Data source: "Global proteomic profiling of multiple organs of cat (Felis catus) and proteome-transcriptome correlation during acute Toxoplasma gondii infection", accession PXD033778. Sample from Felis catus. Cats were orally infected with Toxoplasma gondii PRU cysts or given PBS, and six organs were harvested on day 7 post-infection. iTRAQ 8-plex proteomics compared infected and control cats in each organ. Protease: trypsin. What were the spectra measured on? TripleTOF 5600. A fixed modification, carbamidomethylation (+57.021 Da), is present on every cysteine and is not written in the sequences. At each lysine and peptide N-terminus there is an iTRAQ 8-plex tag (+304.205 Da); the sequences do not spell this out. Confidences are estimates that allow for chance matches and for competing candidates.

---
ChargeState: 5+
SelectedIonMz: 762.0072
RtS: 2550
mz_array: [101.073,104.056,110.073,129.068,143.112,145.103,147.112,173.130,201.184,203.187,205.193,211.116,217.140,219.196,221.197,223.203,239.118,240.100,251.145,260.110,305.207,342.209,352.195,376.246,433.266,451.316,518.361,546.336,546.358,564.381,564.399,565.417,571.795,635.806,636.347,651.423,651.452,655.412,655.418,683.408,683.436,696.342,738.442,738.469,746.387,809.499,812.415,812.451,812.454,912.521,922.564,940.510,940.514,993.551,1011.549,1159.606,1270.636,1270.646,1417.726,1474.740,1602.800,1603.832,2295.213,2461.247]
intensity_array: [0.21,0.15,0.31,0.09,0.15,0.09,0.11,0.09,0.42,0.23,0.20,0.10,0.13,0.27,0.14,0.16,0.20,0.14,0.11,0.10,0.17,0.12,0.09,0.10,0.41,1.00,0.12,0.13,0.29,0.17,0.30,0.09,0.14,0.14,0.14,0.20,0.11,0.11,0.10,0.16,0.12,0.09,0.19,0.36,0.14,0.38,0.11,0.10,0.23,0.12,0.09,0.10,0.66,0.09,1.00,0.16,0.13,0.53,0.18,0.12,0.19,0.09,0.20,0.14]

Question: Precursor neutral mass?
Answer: That works out to 3805.000 Da: (m/z − 1.00728) × 5.

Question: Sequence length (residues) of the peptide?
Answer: Number of residues: 28.

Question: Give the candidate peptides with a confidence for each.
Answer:
1) QLHEQAMQFGQLLTHLDTTQQMIASSLK - 99%

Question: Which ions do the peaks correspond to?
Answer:
imm M 104.056
imm H 110.073
b3(2+) 342.209
internal-LTH 352.195
b1 433.266
y1 451.316
a2 518.361
b2 546.358
y2 564.399
b7(2+) 571.795
y3 651.423
a3 655.418
b3 683.408
y4 738.469
y5 809.499
b4 812.454
a5 912.521
b5 940.514
b6-H2O 993.551
b6 1011.549
b8 1270.646
b9 1417.726
b10 1474.740
b11 1602.800
b17 2295.213

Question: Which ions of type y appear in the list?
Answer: y1, y2, y3, y4 and y5.

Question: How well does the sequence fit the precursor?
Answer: Calculation gives m/z 762.0096, hence an error of -3.2 ppm.